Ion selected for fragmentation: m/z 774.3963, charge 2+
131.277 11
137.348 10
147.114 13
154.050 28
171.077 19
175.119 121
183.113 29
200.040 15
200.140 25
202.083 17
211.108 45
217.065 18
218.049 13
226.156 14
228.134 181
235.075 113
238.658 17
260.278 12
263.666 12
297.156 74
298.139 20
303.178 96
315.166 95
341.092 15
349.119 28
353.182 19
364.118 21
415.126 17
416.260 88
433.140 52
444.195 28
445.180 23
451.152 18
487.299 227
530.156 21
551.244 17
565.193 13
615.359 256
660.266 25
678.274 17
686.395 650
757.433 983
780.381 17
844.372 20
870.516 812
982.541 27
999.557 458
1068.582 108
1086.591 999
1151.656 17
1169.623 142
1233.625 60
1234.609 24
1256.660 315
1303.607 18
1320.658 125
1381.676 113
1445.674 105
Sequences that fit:
- LNSM[Oxidation]SELAAQALQR, very strong, 99%
Error: +0.5 ppm
Intensity explained: 90%
Bond coverage: 12 of 13
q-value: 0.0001
Protein: Laminin subunit gamma-1 (LOC113499965, A0A7E5W6Z5)
Location: 1259-1272
Organism: Trichoplusia ni
Measured neutral mass: 1546.778 Da
Residues whose order the peaks leave open: L1-N2
Annotation: 175.119 y1; 200.140 a2; 202.083 internal NS; 211.108 b2-NH3; 217.065 internal SM[Oxidation]-H2O; 228.134 b2; 235.075 internal SM[Oxidation]; 297.156 b3-H2O; 298.139 b3-NH3; 303.178 y2; 315.166 b3; 349.119 internal NSM[Oxidation]; 364.118 internal M[Oxidation]SE; 416.260 y3; 444.195 b4-H2O; 445.180 b4-NH3; 451.152 internal SM[Oxidation]SE; 487.299 y4; 615.359 y5; 660.266 b6-H2O; 678.274 b6; 686.395 y6; 757.433 y7; 870.516 y8; 982.541 y9-NH3; 999.557 y9; 1068.582 y10-H2O; 1086.591 y10; 1169.623 y11-CH4SO; 1233.625 y11; 1256.660 y12-CH4SO; 1320.658 y12

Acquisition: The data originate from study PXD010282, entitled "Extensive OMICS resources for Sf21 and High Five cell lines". Organisms in this study: Spodoptera frugiperda and Trichoplusia ni. Recorded for this sample: strain: High Five; material: cells; extract: tryptic peptides, high pH reversed-phase prefractionated; method: MaxQuant Andromeda peak list, HCD FTMS. The digest was prepared with trypsin. Where isotope peaks gave a fragment's charge, it was converted to its singly charged m/z.